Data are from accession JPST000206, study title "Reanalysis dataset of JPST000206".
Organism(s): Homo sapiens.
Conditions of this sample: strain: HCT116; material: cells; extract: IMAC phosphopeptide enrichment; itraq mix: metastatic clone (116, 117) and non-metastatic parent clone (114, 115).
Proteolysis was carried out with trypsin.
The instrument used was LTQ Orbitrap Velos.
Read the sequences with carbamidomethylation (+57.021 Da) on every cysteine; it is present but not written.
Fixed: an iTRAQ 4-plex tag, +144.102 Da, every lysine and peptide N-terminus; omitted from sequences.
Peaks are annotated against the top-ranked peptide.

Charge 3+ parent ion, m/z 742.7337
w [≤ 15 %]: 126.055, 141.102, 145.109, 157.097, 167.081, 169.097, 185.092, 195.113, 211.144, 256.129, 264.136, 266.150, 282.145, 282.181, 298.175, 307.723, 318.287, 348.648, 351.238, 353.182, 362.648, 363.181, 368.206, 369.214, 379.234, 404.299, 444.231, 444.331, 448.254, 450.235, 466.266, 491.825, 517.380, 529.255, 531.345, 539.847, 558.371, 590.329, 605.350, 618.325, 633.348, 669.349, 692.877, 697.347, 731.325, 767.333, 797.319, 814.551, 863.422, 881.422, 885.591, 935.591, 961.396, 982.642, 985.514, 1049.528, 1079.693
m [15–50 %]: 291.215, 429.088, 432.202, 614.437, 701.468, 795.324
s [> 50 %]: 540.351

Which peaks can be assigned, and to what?
291.215 y1, 404.299 y2, 517.380 y3, 614.437 y4, 307.723 y4^2, 701.468 y5, 351.238 y5^2, 814.551 y6, 885.591 y7, 982.642 y8, 491.825 y8^2, 1079.693 y9, 540.351 y9^2, 363.181 b2, 795.324 b6, 531.345 y9-H2O^2, 432.202 b3-H3PO4, 529.255 b4-H3PO4, 697.347 b6-H3PO4, 731.325 b6-CH4SO, 961.396 b8-H2O, 1049.528 b10-H3PO4, 767.333 a6, 141.102 internal-PA-CO, 157.097 internal-PS-CO, 167.081 internal-PS-H2O, 169.097 internal-PA, 185.092 internal-PS, 195.113 internal-PP, 211.144 internal-PI, 256.129 internal-APS, 264.136 internal-PSP-H2O, 266.150 internal-PPA, 282.145 internal-PSP, 282.181 internal-PAI, 298.175 internal-ISP, 353.182 internal-PAPS, 369.214 internal-PAIS, 379.234 internal-PPAI, 450.235 internal-PPAPS, 466.266 internal-PPAIS, 145.109 tag ion

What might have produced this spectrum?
{"M(+15.99)AS(+79.97)PPAPSPAPPAISPIIK": "firm"}

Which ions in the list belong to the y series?
y1, y2, y3, y4, y5, y6, y7, y8 and y9.

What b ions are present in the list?
b2 and b6.

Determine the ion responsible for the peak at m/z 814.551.
The peak at m/z 814.551 comes from y6, that is, the last 6 residues (ISPIIK), charge 1+.

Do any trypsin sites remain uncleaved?
No site was missed.